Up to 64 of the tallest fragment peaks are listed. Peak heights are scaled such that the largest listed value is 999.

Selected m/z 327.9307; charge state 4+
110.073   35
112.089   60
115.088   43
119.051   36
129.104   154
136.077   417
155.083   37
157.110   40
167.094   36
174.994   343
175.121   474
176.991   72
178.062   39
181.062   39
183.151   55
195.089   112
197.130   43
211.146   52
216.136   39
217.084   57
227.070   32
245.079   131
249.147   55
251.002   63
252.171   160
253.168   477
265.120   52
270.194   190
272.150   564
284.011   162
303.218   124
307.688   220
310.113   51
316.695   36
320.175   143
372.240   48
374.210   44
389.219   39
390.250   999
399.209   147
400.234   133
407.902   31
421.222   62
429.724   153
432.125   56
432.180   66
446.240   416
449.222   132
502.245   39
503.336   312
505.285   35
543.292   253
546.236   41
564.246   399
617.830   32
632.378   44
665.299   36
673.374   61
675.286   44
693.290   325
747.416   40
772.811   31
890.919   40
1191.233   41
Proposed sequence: IRYEDEISKR
P(correct): 99%
Lower-ranked matches: none
Mods: none
Calculated monoisotopic mass: 1307.6834 Da
Precursor error: +7.9 ppm
Intensity explained: 55%
Bond coverage: 8 of 9
Protein match: Keratin, type II cytoskeletal 80 (KRT80, Q6KB66)
Location: 169-178
Taxon: Homo sapiens
Fragment assignments: 112.089 (imm. R-NH3), 136.077 (imm. Y), 157.110 (y1-H2O), 175.121 (y1), 216.136 (SK internal), 217.084 (ED-CO internal), 227.070 (ED-H2O internal), 245.079 (ED internal), 252.171 (y4 2+), 253.168 (b2-NH3), 270.194 (b2), 303.218 (y2), 307.688 (y5-H2O 2+), 316.695 (y5 2+), 320.175 (RY internal), 372.240 (y3-H2O), 374.210 (y6 2+), 390.250 (y3), 399.209 (y9 3+), 429.724 (y7-H2O 2+), 503.336 (y4), 564.246 (RYED internal), 632.378 (y5), 747.416 (y6)

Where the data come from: The sample was sourced from Homo sapiens. Proteins were proteolysed with trypsin. Fragmentation mode: HCD.